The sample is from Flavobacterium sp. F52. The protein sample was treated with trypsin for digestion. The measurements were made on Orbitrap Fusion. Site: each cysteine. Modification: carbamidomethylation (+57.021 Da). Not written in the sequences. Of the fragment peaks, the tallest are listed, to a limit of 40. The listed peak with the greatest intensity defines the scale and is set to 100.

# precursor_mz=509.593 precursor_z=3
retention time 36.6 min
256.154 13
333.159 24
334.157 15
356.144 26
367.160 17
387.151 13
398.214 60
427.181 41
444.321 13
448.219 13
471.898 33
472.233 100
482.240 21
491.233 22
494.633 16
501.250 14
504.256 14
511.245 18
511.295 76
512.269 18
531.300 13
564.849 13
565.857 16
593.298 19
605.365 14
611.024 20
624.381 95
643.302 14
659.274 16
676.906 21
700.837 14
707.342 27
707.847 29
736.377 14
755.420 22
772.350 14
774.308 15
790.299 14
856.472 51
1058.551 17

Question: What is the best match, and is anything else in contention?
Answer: IPEEAMTMILHGGK - 0.99

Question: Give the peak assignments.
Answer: {"256.154": "y5²⁺", "356.144": "internal PEE", "398.214": "y4", "427.181": "internal PEEA", "471.898": "y13³⁺", "511.295": "y5", "624.381": "y6", "659.274": "internal PEEAMT", "707.342": "y13²⁺", "707.847": "y13²⁺ 13C", "755.420": "y7", "772.350": "b7", "856.472": "y8", "1058.551": "y10"}